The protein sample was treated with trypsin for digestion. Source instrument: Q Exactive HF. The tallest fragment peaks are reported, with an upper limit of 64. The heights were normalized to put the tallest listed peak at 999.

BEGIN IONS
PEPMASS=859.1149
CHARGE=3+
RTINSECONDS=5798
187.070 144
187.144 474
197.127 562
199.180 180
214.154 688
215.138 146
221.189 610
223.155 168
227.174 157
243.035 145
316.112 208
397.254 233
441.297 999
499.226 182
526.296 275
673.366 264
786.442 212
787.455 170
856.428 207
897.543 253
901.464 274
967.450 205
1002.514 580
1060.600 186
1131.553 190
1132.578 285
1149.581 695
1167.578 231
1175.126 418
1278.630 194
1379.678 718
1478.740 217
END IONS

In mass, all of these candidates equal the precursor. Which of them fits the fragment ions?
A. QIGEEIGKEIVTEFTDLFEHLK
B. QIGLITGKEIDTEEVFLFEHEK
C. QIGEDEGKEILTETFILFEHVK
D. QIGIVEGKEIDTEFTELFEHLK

A, which is QIGEEIGKEIVTEFTDLFEHLK. b and y ions matched to peaks: 11 for A, 1 for B, 1 for C and 5 for D.

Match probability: 0.99
Peak identities: {"1379.678": "y11", "1149.581": "y9", "214.154": "a2", "1002.514": "y8", "1132.578": "y9-NH3", "526.296": "y4", "901.464": "y7", "673.366": "y5", "397.254": "y3", "1167.578": "y20^2+", "1478.740": "y12", "786.442": "y6", "316.112": "int. GEE", "967.450": "b9-NH3", "1278.630": "y10", "1131.553": "y9-H2O", "187.070": "int. GE"}